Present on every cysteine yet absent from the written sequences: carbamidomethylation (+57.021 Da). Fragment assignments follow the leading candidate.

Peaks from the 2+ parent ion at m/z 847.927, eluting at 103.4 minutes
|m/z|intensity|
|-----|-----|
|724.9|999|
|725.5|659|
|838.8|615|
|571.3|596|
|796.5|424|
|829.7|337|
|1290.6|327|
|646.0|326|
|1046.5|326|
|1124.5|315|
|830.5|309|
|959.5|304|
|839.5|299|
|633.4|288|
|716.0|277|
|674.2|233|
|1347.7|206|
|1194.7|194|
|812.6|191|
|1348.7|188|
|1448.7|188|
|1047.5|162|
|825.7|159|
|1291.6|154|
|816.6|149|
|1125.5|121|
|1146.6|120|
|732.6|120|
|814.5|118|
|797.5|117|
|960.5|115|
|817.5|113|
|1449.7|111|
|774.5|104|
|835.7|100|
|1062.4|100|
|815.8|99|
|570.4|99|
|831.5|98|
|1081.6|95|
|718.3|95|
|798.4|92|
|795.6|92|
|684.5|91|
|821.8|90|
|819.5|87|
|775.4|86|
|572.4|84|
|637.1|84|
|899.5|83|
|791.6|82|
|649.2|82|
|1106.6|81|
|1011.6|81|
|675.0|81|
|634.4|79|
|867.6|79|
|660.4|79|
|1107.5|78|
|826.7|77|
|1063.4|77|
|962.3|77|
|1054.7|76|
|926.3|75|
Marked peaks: y13++ (724.9), precursor-H2O++ (838.8), y7 (796.5), y11 (1290.6), y11++ (646.0), y9 (1046.5), y8 (959.5), y6 (633.4), y12 (1347.7), y13 (1448.7), y9 iso1 (1047.5), y11 iso1 (1291.6), y7 iso1 (797.5), y8 iso1 (960.5), y13 iso1 (1449.7), y14++ (774.5), b9 (1062.4), b7-H2O (718.3), b8 (899.5), b6 (649.2), y6 iso1 (634.4), b9 iso1 (1063.4)
Candidate sequences:
1. FVTGPFSYYGTQSLK - near certain
PTMs: none; Monoisotopic mass: 1693.8352 Da; Explained intensity: 45%; Bonds covered: 8 of 14; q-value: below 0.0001; Measured neutral mass: 1693.839 Da; Residues the ladder does not order: P5-F6, G10-K15

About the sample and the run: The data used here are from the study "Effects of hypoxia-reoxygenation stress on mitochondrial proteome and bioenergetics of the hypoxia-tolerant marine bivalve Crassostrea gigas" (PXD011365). Biological source: Magallana gigas. Experimental condition: material: gill mitochondria; extract: phosphoprotein-enriched mitochondrial proteins. Peptides were produced with trypsin as the protease. Spectra were acquired by CID fragmentation. The fragment scans are low resolution (about ±0.5 m/z).